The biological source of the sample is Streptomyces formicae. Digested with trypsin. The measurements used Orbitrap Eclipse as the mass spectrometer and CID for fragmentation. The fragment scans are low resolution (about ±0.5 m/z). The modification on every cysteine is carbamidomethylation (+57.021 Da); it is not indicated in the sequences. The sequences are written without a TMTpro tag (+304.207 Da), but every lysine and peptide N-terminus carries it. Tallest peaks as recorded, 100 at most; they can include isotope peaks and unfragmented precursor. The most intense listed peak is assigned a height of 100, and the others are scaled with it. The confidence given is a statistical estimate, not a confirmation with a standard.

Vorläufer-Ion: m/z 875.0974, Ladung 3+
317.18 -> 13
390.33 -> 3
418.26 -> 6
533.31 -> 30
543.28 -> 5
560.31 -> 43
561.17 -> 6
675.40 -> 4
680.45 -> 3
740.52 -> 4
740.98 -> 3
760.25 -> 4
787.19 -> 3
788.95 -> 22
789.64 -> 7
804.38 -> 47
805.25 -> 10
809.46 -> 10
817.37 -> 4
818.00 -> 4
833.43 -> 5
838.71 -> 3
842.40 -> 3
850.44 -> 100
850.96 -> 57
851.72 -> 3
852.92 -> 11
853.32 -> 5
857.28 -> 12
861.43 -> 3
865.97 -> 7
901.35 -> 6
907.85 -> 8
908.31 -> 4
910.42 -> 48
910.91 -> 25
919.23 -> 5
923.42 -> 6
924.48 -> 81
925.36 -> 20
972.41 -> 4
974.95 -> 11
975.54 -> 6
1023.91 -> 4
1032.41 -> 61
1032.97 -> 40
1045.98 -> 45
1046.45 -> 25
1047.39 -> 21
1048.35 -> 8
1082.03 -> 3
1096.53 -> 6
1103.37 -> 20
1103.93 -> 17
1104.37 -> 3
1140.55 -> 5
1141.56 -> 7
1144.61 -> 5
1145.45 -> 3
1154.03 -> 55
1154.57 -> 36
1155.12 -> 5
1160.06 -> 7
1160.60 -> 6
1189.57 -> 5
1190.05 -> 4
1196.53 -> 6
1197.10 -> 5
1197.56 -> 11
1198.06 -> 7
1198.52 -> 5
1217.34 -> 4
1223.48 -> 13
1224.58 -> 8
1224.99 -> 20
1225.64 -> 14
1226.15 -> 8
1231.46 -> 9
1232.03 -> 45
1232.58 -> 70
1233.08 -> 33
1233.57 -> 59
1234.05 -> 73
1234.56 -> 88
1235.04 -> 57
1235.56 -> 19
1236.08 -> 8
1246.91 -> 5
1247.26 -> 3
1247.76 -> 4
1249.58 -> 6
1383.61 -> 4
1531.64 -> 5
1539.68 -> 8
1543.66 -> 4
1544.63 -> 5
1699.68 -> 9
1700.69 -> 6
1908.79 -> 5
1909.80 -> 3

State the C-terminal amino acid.
Residue: arginine (R).

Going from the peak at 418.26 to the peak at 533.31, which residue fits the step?
Gap 115.05: aspartate (D), residue mass 115.03.

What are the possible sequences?
1) IDFEDGYKGADEDQDAAR: firm, 99%

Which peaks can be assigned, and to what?
317.18 y3, 390.33 a1, 418.26 b1, 533.31 b2, 543.28 y5-NH3, 560.31 y5, 561.17 y5 M+1, 675.40 y6, 680.45 b3, 740.52 y11++, 788.95 b8++, 804.38 y7, 805.25 y7 M+1, 809.46 b4, 817.37 b9++, 850.44 y13++, 852.92 b10++, 901.35 y8-H2O, 907.85 y14++, 910.42 b11++, 924.48 b5, 925.36 b5 M+1, 974.95 b12++, 1032.41 b13++, 1045.98 y16++, 1096.53 b14++, 1103.37 y17++, 1144.61 b7, 1145.45 b7 M+1, 1154.03 b15++, 1189.57 b16++, 1224.99 b17++

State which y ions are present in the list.
y3, y5, y6, y7, y11, y13, y14, y16 and y17.